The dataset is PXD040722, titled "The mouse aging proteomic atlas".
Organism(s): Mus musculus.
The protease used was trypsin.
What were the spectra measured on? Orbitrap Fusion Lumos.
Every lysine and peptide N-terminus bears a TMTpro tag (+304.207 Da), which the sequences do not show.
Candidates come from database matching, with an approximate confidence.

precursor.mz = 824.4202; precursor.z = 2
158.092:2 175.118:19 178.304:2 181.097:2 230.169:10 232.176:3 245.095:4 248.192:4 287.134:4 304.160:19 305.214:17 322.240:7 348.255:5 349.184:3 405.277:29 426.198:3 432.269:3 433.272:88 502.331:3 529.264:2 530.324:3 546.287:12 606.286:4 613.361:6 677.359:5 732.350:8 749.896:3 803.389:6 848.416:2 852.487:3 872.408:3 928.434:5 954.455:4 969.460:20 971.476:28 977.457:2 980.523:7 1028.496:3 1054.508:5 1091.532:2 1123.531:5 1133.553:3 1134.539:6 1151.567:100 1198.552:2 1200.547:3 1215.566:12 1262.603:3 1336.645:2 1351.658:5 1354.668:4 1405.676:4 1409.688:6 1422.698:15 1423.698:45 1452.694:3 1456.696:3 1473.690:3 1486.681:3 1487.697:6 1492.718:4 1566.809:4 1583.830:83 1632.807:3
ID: QPM(ox)PAAGELEER, 99%
Modifications: oxidation on M3
Molecular formula: C63[13C]7H115N17[15N]2O24S
Calculated monoisotopic mass: 1646.8259 Da
Mass error: -0.0 ppm
Ion assignments: 175.118 y1; 304.160 y2; 546.287 y4; 732.350 y6; 803.389 y7; 971.476 y9; 1215.566 y11; 433.272 b1; 530.324 b2; 677.359 b3; 158.092 y1-NH3; 287.134 y2-NH3; 529.264 y4-NH3; 954.455 y9-NH3; 1054.508 y10-CH4SO; 1151.567 y11-CH4SO; 613.361 b3-CH4SO; 852.487 b6-CH4SO; 1456.696 b11-NH3; 405.277 a1; 502.331 a2; 426.198 internal PAAGE; 305.214 intact tag